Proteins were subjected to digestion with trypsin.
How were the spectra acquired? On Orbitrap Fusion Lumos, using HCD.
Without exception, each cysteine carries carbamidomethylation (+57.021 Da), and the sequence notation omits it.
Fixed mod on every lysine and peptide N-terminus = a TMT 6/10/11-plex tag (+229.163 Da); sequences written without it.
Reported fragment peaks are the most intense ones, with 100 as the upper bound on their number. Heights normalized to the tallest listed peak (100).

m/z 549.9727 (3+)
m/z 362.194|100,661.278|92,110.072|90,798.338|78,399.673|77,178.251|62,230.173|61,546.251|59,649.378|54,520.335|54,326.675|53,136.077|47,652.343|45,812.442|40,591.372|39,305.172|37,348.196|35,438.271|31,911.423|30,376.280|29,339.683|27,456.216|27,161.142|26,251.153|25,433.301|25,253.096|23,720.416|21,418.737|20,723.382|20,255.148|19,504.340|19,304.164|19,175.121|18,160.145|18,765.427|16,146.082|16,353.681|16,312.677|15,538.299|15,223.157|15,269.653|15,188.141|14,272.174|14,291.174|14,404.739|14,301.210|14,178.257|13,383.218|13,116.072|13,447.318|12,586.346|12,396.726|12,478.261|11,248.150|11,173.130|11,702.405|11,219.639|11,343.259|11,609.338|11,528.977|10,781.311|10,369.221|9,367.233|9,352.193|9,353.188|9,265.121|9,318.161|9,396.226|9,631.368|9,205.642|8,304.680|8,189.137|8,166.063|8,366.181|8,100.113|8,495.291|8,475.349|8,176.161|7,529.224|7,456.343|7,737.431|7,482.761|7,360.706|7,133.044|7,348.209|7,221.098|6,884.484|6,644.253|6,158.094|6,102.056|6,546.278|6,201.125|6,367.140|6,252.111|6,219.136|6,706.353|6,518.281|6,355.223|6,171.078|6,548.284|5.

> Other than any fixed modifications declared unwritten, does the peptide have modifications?
No, none to report.

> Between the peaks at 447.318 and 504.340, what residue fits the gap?
That is a gap of 57.022, so it matches glycine (G) (residue mass 57.021).

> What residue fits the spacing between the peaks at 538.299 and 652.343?
With a residue mass of 114.043, asparagine (N) matches the gap of 114.044.

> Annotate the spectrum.
447.318	y2
504.340	y3
591.372	y4
720.416	y5
367.233	b1
538.299	b3
269.653	b3(2+)
652.343	b4
326.675	b4(2+)
765.427	b5
383.218	b5(2+)
702.405	y5-H2O
318.161	b4-NH3(2+)
737.431	a5
631.368	int ESGK
102.056	immonium E
110.072	immonium H
136.077	immonium Y
230.173	cleaved tag

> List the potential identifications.
HGNNLYESGKA, probability 99%

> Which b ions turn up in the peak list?
b1, b3, b4 and b5.

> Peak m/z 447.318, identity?
Peak at m/z 447.318, assigned y2: the last 2 residues (KA), charge 1+.

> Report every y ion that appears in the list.
y2, y3, y4 and y5.